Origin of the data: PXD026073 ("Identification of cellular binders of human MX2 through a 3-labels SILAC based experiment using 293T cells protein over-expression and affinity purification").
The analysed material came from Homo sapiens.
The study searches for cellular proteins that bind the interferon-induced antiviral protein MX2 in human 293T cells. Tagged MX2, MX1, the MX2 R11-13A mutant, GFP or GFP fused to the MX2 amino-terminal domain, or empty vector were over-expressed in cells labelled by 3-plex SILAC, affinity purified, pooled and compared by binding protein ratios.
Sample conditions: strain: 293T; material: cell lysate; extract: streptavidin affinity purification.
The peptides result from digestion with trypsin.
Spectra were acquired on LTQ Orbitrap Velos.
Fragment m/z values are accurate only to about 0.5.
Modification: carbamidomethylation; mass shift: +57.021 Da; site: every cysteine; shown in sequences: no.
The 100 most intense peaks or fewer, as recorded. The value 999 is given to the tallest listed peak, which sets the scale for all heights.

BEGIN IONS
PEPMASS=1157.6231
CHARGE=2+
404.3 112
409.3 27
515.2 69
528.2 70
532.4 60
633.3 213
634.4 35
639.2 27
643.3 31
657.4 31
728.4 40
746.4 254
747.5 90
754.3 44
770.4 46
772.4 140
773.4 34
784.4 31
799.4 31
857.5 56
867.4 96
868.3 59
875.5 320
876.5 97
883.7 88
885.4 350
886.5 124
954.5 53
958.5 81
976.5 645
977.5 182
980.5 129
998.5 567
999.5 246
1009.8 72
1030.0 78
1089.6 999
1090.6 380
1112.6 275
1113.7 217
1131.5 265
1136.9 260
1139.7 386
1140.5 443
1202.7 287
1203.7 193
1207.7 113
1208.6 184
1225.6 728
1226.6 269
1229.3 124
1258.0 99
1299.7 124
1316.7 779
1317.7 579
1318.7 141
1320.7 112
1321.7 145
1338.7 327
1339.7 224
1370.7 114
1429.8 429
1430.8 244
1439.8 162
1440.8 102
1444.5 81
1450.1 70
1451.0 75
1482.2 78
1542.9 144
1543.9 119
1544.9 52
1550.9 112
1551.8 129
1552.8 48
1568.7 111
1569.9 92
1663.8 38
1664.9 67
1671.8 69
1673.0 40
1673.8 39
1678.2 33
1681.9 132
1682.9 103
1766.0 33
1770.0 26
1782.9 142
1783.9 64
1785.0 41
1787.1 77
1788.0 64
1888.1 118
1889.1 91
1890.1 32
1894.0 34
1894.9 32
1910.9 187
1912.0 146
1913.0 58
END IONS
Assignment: unidentified
Precursor neutral mass: 2313.232 Da